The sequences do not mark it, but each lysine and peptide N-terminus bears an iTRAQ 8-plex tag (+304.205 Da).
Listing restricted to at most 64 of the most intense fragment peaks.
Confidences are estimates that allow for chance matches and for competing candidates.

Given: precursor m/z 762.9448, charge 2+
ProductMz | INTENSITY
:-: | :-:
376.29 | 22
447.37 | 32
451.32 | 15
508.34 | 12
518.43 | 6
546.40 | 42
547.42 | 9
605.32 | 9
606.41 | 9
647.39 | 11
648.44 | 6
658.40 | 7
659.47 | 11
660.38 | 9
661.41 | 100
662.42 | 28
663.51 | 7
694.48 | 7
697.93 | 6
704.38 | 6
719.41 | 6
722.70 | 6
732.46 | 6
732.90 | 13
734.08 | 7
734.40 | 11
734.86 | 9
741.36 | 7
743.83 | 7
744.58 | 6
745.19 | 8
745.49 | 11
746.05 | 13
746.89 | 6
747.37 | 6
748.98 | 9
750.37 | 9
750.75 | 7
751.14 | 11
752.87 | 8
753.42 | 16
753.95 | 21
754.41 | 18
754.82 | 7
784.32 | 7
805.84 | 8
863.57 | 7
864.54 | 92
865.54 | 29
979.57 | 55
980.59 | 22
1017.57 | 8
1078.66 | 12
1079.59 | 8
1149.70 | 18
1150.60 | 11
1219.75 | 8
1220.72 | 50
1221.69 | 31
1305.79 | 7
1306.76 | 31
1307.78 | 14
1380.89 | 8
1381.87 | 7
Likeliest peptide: AAVN[+0.9840]GLWGK, 0.98
Modified residues: deamidation on N4
Precursor error: -11.2 ppm
Share of listed intensity explained: 54%
Bond coverage: 7 of 8
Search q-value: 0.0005
Neutral mass: 1523.875 Da
Ion assignments:
b1	376.29
b2	447.37
y1	451.32
y2	508.34
a3	518.43
b3	546.40
b3 M+1	547.42
b4	661.41
b4 M+1	662.42
y3	694.48
precursor-H2O++	753.95
y5	864.54
y5 M+1	865.54
y6	979.57
y6 M+1	980.59
b7	1017.57
y7	1078.66
y7 M+1	1079.59
y8	1149.70
y8 M+1	1150.60

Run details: The sample material stems from Rattus norvegicus. Sample details: strain: Sprague Dawley; material: primary neonatal cardiomyocytes; treatment: anti-Flag immunoprecipitation; medium: DMEM/F12 with 10% fetal bovine serum; mixed conditions: 3 Flag-MEF2A transfected and 3 non-transfected control IPs. Protein digestion was performed with trypsin. Spectra were recorded on Orbitrap Fusion using CID fragmentation. Fragments were measured at unit resolution, so match them within 0.5 m/z.